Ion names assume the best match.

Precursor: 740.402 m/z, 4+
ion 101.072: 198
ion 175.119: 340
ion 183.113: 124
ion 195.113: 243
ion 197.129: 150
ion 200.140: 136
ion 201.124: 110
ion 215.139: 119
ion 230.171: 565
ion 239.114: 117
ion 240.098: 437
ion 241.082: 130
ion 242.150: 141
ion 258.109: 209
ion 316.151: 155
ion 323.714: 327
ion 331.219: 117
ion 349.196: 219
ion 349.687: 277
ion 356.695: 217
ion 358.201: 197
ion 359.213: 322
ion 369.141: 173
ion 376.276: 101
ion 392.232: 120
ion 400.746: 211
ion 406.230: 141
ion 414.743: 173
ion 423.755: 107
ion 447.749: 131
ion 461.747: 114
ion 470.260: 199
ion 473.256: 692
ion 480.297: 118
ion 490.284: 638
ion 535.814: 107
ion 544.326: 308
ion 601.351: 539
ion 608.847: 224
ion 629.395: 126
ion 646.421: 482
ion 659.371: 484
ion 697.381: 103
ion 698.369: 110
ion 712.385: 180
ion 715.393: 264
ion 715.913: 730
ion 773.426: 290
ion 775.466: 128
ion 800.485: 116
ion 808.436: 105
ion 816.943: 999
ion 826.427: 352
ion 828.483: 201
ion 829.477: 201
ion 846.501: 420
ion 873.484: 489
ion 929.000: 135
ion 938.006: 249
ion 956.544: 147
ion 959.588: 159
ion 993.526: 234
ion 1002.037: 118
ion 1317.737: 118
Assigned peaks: [(101.072, "Q immonium"), (175.119, "y1"), (183.113, "internal-IS-H2O"), (197.129, "internal-LT-H2O"), (201.124, "internal-IS"), (215.139, "internal-LT"), (230.171, "tag ion"), (240.098, "internal-QE-H2O"), (242.150, "internal-LQ"), (258.109, "internal-QE"), (316.151, "internal-ISD"), (323.714, "y4^2+"), (349.196, "b4-H2O^2+"), (349.687, "b4-NH3^2+"), (358.201, "b4^2+"), (406.230, "y9^3+"), (414.743, "b5^2+"), (423.755, "y6^2+"), (470.260, "b6-NH3^2+"), (480.297, "y7^2+"), (535.814, "y8-NH3^2+"), (544.326, "y8^2+"), (601.351, "b3"), (608.847, "y9^2+"), (629.395, "y4-NH3"), (646.421, "y4"), (659.371, "y10^2+"), (697.381, "b4-H2O"), (698.369, "b4-NH3"), (715.393, "b4"), (715.913, "y11^2+"), (773.426, "y12^2+"), (775.466, "y5"), (800.485, "a5"), (808.436, "y13-NH3^2+"), (816.943, "y13^2+"), (828.483, "b5"), (829.477, "y6-NH3"), (846.501, "y6"), (873.484, "y14^2+"), (929.000, "y15-H2O^2+"), (938.006, "y15^2+"), (956.544, "b6"), (959.588, "y7"), (993.526, "y16-NH3^2+"), (1002.037, "y16^2+"), (1317.737, "y10")]
Call: ENK(tmt)NLQQEISDLTEQIAEGGK(tmt)R (0.99)
Monoisotopic mass: 2957.5824 Da | Share of listed intensity explained: 75% | Residues whose order the peaks leave open: E1-K3, G19-K21

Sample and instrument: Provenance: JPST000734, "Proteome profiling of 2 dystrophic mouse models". Sample species: Mus musculus. Experimental condition: strain: C57BL/6 background; material: tibialis anterior muscle; health: mixed: healthy and Duchenne muscular dystrophy models; time: 16 weeks of age; multiplexed genotypes: wild type, mdx, mdx52 (3 mice each); fraction: IEF fraction 55. Protein cleavage by trypsin. MS/MS on Q Exactive, fragmentation by HCD.